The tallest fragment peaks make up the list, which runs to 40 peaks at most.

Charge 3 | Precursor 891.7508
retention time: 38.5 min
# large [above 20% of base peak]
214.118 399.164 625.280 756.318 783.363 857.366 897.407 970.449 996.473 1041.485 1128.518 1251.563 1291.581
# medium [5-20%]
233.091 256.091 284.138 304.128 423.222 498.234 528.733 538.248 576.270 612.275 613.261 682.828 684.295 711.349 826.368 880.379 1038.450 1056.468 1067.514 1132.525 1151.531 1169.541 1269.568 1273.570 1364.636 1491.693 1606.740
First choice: VNPWDVDAVADSLYSAITMSDFEK (prob. 50%); alternatively VNPWDVDAVADSIYSAITMSDFEK (prob. 50%)
Leucine and isoleucine cannot be told apart here.
Precursor neutral mass: 2672.231 Da
Ions assigned (top candidate): 1291.581 y11+, 857.366 y7+, 970.449 y8+, 1128.518 y10+, 1041.485 y9+, 625.280 y5+, 756.318 y6+, 996.473 b9+, 897.407 b8+, 399.164 PWD internal, 1251.563 b12-H2O+, 214.118 b2+, 613.261 PWDVD internal, 538.248 y4+, 1269.568 b12+, 711.349 b6+, 684.295 PWDVDA internal, 498.234 PWDV internal, 423.222 y3+, 1364.636 b13-H2O+, 1273.570 y11-H2O+, 1067.514 b10+, 612.275 b5+, 826.368 b7+, 1491.693 y13+, 880.379 b8-NH3+, 284.138 PW internal

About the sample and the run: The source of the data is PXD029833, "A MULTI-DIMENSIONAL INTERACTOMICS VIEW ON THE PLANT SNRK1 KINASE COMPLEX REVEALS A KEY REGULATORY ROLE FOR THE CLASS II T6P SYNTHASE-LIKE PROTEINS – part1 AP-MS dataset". Derived from Arabidopsis thaliana. GSrhino tag affinity purification on IgG magnetic beads from total protein extracts (some with DSP cross-linking or digitonin, or TAP), on-bead or in-solution Trypsin/Lys-C digestion, label-free LC-MS/MS on LTQ Orbitrap Velos or Q Exactive. The sample was digested using trypsin.